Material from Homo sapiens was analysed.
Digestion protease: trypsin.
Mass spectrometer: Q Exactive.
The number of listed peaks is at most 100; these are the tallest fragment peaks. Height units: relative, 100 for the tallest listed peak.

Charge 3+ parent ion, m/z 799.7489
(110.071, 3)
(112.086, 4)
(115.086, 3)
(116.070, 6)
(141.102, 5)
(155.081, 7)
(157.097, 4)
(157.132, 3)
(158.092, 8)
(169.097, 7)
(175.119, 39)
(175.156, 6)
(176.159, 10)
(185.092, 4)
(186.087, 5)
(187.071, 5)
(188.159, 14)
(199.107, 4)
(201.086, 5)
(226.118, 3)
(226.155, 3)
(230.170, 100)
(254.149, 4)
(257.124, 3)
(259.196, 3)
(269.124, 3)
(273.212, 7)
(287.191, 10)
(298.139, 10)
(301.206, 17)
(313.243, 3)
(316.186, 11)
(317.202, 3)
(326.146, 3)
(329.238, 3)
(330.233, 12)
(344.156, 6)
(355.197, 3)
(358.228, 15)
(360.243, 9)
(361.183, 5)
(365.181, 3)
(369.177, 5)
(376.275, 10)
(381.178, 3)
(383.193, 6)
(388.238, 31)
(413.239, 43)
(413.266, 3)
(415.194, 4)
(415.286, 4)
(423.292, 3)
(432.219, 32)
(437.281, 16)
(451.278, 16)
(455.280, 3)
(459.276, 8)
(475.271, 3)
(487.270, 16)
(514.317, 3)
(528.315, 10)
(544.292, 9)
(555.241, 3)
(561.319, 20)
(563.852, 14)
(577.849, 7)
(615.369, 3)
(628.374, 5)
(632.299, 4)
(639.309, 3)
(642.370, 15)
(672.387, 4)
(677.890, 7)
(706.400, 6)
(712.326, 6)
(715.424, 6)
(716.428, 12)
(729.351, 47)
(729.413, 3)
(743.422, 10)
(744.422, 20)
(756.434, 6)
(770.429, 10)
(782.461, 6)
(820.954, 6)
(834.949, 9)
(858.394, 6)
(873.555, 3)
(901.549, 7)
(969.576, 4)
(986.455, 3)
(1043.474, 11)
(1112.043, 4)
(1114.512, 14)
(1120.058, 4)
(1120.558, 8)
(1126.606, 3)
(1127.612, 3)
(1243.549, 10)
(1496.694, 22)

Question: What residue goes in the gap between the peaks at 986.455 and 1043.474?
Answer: Difference 57.019, in line with glycine (G) (residue mass 57.021).

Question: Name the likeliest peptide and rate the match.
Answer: (tmt)-GAEGK(tmt)PGVEAGQEPAEAGER [near certain, 99%]

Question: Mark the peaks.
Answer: 230.170 cleaved tag | 729.351 y7+ | 175.119 y1+ | 432.219 y4+ | 1496.694 y15+ | 487.270 b3+ | 451.278 b5++ | 358.228 b2+ | 642.370 b9++ | 1114.512 y11+ | 330.233 a2+ | 1043.474 y10+ | 287.191 b1+ | 528.315 b7++ | 770.429 b12++ | 298.139 EPA internal | 1243.549 y12+ | 834.949 b13++ | 544.292 b4+ | 459.276 a3+ | 158.092 y1-NH3+ | 155.081 PG internal | 577.849 b8++ | 169.097 PA internal | 901.549 b5+ | 677.890 b10++ | 383.193 PGVE internal | 344.156 y3-NH3+ | 712.326 y7-NH3+ | 858.394 y8+ | 706.400 b11++ | 201.086 AE internal | 186.087 GQ internal | 187.071 EG internal | 361.183 y3+ | 369.177 PAEA internal | 141.102 PA-CO internal | 112.086 imm. R-NH3 | 415.194 y4-NH3+ | 415.286 GK(tmt) internal | 254.149 PGV internal | 632.299 y6+ | 157.097 GV internal | 257.124 AGQ internal | 555.241 PAEAGE internal | 365.181 y7++ | 873.555 a5+ | 259.196 a1+ | 986.455 y9+ | 615.369 AEGK(tmt) internal

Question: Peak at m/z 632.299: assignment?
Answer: m/z 632.299 corresponds to y6+, i.e. the last 6 residues (AEAGER), charge 1+.

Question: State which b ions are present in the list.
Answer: b1, b2, b3, b4, b5, b7, b8, b9, b10, b11, b12 and b13.

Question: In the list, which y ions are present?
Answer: y1, y3, y4, y6, y7, y8, y9, y10, y11, y12 and y15.

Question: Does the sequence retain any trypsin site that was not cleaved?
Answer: Missed cleavages: none.